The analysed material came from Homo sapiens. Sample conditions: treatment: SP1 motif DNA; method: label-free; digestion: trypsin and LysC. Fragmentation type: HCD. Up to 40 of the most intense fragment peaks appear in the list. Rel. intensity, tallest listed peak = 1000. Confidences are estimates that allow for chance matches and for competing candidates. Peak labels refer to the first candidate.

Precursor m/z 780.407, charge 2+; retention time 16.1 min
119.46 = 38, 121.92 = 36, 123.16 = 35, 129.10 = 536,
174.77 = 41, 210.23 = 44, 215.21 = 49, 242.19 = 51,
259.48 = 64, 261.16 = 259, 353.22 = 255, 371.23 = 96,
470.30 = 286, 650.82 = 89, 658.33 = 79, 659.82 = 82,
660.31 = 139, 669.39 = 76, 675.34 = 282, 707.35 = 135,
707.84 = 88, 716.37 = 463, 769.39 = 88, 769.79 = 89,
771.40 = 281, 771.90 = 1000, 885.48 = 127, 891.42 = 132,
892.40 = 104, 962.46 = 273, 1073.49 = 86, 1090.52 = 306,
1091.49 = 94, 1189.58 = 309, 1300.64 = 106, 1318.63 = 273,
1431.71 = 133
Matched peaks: 261.16 -> y2 | 675.34 -> y5 | 891.42 -> y7 | 962.46 -> y8 | 1090.52 -> y9 | 1189.58 -> y10 | 1318.63 -> y11 | 659.82 -> y11(2+) | 1431.71 -> y12 | 716.37 -> y12(2+) | 242.19 -> b2 | 371.23 -> b3 | 470.30 -> b4 | 669.39 -> b6 | 885.48 -> b8 | 707.35 -> b12(2+) | 129.10 -> y1-H2O | 1073.49 -> y9-NH3 | 650.82 -> y11-H2O(2+) | 707.84 -> y12-NH3(2+) | 353.22 -> b3-H2O | 771.40 -> parent-H2O(2+) | 771.90 -> parent-NH3(2+)
Best candidate: KLEVQATDREENK (confident, 99%)
Formula: C64H110N20O25
Share of listed intensity explained: 85%